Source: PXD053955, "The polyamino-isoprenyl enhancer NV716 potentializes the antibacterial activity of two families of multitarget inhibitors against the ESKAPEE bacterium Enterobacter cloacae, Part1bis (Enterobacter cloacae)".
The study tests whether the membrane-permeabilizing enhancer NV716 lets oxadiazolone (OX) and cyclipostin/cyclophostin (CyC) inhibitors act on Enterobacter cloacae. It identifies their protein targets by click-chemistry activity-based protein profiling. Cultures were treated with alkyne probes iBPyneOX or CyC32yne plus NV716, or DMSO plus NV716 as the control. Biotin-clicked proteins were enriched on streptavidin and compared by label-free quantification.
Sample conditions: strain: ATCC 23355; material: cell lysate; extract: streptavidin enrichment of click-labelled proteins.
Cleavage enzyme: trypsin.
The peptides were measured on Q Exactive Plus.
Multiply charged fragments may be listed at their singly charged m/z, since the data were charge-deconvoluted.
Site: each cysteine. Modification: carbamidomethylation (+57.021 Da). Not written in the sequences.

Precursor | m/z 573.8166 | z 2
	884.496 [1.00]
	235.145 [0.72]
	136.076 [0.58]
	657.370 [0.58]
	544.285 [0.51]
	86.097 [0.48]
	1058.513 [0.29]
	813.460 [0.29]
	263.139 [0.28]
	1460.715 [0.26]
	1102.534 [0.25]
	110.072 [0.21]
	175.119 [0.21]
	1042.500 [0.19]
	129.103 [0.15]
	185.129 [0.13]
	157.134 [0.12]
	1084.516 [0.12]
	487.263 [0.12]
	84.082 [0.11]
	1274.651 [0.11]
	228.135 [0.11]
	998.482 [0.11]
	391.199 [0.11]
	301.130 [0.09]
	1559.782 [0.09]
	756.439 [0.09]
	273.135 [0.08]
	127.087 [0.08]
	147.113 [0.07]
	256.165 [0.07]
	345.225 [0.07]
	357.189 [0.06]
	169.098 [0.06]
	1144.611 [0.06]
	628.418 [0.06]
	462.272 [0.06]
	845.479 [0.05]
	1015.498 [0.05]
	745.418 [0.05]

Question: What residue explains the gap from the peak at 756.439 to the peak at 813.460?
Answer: Difference 57.021, in line with glycine (G) (residue mass 57.021).

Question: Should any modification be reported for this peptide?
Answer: Modifications to report: none.

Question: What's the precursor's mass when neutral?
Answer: From (m/z − 1.00728) × 2 we get 1145.619 Da.

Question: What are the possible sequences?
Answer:
* YVAGVLGPTNR	confident, 99%

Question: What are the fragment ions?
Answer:
- y(9), 884.496
- a(2), 235.145
- immonium Y, 136.076
- y(6), 657.370
- y(5), 544.285
- immonium L/I, 86.097
- y(8), 813.460
- b(2), 263.139
- y(1), 175.119
- y(4), 487.263
- internal-VAG, 228.135
- b(4), 391.199
- y(7), 756.439

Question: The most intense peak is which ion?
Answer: mz=884.496; ion=y(9); description=the last 9 residues (AGVLGPTNR), charge 1+

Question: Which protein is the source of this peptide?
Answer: Methionine synthase (TUM16652_32540, A0ABD0BWX8), residues 128 to 138 (shared; other genes: 8).

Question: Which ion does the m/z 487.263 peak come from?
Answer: The peak at m/z 487.263 comes from y(4), that is, the last 4 residues (PTNR), charge 1+.

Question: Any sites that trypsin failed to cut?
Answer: No.